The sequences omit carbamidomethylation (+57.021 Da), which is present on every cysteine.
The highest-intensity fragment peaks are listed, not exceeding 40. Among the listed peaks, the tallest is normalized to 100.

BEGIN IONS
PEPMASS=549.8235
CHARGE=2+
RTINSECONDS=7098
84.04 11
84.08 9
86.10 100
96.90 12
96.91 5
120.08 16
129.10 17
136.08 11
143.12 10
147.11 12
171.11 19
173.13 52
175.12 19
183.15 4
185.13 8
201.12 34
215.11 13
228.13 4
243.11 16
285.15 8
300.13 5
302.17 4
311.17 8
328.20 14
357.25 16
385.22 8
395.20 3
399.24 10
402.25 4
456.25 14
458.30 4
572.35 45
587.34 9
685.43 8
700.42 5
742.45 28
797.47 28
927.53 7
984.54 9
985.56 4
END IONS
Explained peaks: y1 +K at 147.11, y3 +PL at 357.25, y4 +T at 458.30, y5 +E at 587.34, y6 +L at 700.42, y7 +P at 797.47, y7++ at 399.24, b2 +SL at 201.12, b3 +T at 302.17, y1-H2O at 129.10, a2 at 173.13, E-H2O immonium at 84.04, K-NH3 immonium at 84.08, L/I immonium at 86.10
Top candidate: SLTPLETPLK
Est. probability: 0.99
Theoretical neutral mass: 1097.6332 Da
Precursor error: -0.7 ppm
Matched intensity: 51%
Backbone bonds with an ion: 7 of 9
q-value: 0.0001
Observed mass: 1097.632 Da
Order taken from the database: S1-L2, P8-L9

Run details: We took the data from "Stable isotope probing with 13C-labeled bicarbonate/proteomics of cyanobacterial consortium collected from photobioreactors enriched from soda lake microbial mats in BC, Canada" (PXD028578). Stable isotope probing with 13C-bicarbonate combined with metaproteomics was used to follow carbon transfer from the cyanobacterium Candidatus Phormidium alkaliphilum to heterotrophic members of an alkaliphilic soda-lake consortium. Cultures from a stirred photobioreactor received 2% 13C bicarbonate under a 16:8 h light:dark cycle. Samples were taken initially and at the end of each day and night over two days. Experimental condition: organism: cyanobacterial consortium (Candidatus Phormidium alkaliphilum with heterotrophic bacteria); material: cell pellet; treatment: 13C-bicarbonate (2% 13C); setting: stirred photobioreactor, 16:8 h light:dark. The protease here was trypsin. Mass spectrometer: Q Exactive. Fragmentation method: HCD.